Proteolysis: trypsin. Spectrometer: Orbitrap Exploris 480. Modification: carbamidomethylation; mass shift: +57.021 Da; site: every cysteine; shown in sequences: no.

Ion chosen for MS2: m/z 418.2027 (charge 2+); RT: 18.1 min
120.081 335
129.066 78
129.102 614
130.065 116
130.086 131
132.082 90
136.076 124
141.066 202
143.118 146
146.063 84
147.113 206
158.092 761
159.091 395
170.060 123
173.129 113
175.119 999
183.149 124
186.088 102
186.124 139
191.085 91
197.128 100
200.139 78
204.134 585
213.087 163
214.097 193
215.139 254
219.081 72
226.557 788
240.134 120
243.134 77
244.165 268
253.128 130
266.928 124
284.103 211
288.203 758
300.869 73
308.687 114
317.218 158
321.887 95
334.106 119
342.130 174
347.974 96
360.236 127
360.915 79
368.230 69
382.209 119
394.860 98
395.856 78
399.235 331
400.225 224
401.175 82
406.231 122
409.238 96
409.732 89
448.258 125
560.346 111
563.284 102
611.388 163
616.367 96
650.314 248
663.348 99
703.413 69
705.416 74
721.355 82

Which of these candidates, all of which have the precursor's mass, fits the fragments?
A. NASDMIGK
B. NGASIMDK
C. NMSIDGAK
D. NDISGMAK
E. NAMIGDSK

Answer: A

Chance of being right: 0.99
Peak identities: 129.102: y1-H2O, 130.086: y1-NH3, 147.113: y1, 158.092: a2, 186.088: b2, 186.124: y2-H2O, 204.134: y2, 317.218: y3, 334.106: internal SDM, 448.258: y4, 563.284: y5, 650.314: y6, 721.355: y7